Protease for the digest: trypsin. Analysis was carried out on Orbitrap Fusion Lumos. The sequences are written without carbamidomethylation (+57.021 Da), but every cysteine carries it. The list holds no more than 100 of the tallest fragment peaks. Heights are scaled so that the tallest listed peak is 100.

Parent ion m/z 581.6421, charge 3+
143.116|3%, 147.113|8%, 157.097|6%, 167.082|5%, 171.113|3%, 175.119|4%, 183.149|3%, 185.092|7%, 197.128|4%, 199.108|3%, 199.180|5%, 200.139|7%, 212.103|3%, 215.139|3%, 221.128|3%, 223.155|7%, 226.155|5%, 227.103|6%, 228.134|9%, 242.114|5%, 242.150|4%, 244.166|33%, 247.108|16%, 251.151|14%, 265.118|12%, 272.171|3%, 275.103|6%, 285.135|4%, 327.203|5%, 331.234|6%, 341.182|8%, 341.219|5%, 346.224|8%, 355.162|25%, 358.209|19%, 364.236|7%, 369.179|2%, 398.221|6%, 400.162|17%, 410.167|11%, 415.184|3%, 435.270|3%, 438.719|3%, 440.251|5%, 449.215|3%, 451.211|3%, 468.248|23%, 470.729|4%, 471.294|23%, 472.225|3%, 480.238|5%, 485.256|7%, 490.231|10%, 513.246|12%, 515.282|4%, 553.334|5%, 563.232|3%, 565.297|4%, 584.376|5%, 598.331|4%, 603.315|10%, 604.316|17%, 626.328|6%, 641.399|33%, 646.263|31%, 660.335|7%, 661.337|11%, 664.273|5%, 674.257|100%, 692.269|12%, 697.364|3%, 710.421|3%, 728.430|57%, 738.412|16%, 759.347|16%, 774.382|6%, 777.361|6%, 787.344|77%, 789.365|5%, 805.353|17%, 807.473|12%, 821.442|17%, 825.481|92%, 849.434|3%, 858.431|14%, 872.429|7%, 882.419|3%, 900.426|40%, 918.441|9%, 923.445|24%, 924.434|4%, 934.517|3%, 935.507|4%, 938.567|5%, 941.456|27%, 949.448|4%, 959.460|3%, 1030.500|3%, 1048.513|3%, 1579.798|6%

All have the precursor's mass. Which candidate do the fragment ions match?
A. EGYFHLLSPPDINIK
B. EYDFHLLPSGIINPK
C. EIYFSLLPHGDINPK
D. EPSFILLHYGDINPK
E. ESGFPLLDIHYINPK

Option B: EYDFHLLPSGIINPK. Matched b and y ions per candidate: 2 for A, 12 for B, 4 for C, 5 for D and 4 for E.

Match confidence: confident, 99%
Peaks accounted for: 674.26 b5-H2O; 825.48 y8; 787.34 b6-H2O; 728.43 y7; 900.43 b7-H2O; 641.40 y6; 244.17 y2; 471.29 y4; 358.21 y3; 805.35 b6; 400.16 int DFH; 251.15 int HL; 807.47 y8-H2O; 265.12 a2; 692.27 b5; 513.25 int DFHL; 918.44 b7; 228.13 int IN; 341.18 y3-NH3; 147.11 y1; 364.24 int HLL; 200.14 int IN-CO; 185.09 int PS; 223.16 int HL-CO; 398.22 int FHL; 275.10 b2-H2O; 777.36 a6; 157.10 int PS-CO; 242.11 int PSG; 226.16 y2-H2O; 341.22 int IIN; 938.57 y9; 584.38 y5; 664.27 a5; 167.08 int PS-H2O; 285.14 int FH; 143.12 int GI-CO; 710.42 y7-H2O; 171.11 int GI; 212.10 int NP